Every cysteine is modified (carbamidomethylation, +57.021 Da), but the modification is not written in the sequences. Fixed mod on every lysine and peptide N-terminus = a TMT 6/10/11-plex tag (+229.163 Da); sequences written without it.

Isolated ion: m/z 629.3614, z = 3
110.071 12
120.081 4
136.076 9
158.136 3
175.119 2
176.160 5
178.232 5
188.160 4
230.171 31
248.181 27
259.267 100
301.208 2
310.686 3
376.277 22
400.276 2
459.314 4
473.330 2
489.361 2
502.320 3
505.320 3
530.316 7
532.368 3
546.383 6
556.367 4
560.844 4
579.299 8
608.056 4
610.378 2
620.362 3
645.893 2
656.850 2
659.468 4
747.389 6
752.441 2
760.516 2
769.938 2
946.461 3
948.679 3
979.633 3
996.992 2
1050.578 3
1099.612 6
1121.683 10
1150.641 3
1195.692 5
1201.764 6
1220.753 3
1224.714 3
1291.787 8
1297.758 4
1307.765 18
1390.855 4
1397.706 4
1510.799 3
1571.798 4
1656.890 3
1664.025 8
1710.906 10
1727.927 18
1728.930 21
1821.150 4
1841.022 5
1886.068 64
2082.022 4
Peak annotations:
* 376.28 = y1 +K
* 489.36 = y2 +I
* 546.38 = y3 +G
* 659.47 = y4 +L
* 760.52 = y5 +T
* 1307.77 = y10
* 579.30 = b3 +SFD
* 1397.71 = b11
* 1510.80 = b12 +I
* 946.46 = b7-NH3
* 747.39 = b12-NH3++
* 1886.07 = parent
* 120.08 = imm. F
* 136.08 = imm. Y
* 230.17 = cleaved tag
Call: SFDGRGNYTLGIK - very likely
Modified residues: only the fixed ones | Chemical formula: C79[13C]8H138N20[15N]2O24 | Calculated mass: 1885.0463 Da | Precursor mass error: +8.5 ppm | Intensity explained: 35% | Bond coverage: 6 of 12 | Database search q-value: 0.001 | From protein: Large ribosomal subunit protein uL5 (rplE, P12877) | Organism: Bacillus subtilis

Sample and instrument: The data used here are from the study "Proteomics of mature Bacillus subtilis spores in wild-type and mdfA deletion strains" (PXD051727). The sample comes from Bacillus subtilis PY79. Conditions of this sample: strain: PY79; material: mature spores; extract: high pH reversed-phase peptide fraction; fraction: 6. The digesting enzyme was trypsin. Instrument for these spectra: Orbitrap Fusion.